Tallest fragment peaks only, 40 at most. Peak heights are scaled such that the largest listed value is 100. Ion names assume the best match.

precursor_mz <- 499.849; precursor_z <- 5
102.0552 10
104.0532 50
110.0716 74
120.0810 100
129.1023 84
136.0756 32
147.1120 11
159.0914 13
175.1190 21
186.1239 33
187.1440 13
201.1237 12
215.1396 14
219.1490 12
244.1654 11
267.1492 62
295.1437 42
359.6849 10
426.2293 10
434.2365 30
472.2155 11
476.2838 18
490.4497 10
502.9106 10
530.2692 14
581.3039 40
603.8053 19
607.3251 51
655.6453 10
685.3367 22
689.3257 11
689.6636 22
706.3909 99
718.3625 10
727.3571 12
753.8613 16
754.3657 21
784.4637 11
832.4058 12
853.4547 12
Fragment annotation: {"175.12": "y1 +R", "434.24": "y4 +TSA", "581.30": "y5 +F", "718.36": "y6 +H", "359.68": "y6^2+", "832.41": "y7 +N", "530.27": "y9^2+ +VQ", "603.81": "y10^2+ +F", "685.34": "y11^2+ +Y", "753.86": "y12^2+ +H", "502.91": "y12^3+", "655.65": "y16^3+", "689.33": "y17^3+ +T", "186.12": "int GK", "187.14": "int IT-CO", "215.14": "int IT", "102.06": "imm. E", "104.05": "imm. M", "110.07": "imm. H", "120.08": "imm. F", "136.08": "imm. Y", "689.66": "y17^3+ isotope", "754.37": "y12^2+ isotope"}
Interpretation: MGKITSEELHYFVQNHFTSAR - 99%
Modifications: none
Calculated mass: 2494.2063 Da
Explained intensity: 55%
Backbone bonds with an ion: 11 of 20
Measured neutral mass: 2494.209 Da
Residues the ladder does not order: M1-I4, S6-L9, V13-Q14, T18-A20
Probably co-isolated: FFVMTSLR [z=2] - b2 295.14, y4 476.28, y5 607.33, y6 706.39, y7 853.45

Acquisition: In terms of species, the sample is from Mus musculus. The sample: genotype: wild type; material: heart; extract: integral membrane fraction (carbonate-extracted); time: adult. Cleavage enzyme: trypsin.